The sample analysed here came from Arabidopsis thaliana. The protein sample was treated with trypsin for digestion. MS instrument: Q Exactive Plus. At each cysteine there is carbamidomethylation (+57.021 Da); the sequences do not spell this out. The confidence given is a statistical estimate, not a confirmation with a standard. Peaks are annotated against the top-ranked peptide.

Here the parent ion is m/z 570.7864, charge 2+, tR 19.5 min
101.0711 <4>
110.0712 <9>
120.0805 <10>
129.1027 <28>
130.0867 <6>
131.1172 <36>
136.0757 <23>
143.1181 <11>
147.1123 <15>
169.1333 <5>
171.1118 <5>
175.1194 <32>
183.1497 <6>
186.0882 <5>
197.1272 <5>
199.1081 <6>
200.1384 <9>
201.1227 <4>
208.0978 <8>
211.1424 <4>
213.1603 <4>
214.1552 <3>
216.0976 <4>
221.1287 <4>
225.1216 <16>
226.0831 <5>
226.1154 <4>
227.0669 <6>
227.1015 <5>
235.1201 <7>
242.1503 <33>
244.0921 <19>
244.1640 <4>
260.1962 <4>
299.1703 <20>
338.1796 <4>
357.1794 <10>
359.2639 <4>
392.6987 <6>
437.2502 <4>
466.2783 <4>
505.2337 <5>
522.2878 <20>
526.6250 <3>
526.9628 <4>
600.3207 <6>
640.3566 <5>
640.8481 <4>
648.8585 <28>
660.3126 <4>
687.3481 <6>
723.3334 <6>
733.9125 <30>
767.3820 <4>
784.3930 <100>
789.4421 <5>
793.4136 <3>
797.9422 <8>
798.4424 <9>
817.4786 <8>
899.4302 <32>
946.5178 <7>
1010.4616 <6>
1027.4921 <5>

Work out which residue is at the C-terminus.
Arginine (R).

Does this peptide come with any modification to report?
Negative.

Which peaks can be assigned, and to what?
175.1194 → y1
338.1796 → y2
437.2502 → y3
600.3207 → y4
687.3481 → y5
784.3930 → y6
392.6987 → y6^2+
899.4302 → y7
1027.4921 → y8
242.1503 → b2
357.1794 → b3
767.3820 → y6-17
1010.4616 → y8-17
505.2337 → y8-18^2+
225.1216 → b2-17
214.1552 → a2
216.0976 → int QD-28
244.0921 → int QD
101.0711 → immonium Q
136.0757 → immonium Y

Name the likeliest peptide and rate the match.
1) IQDPSYVYR | 0.99

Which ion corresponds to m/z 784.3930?
At m/z 784.3930 the ion is y6, which denotes the last 6 residues (PSYVYR), charge 1+.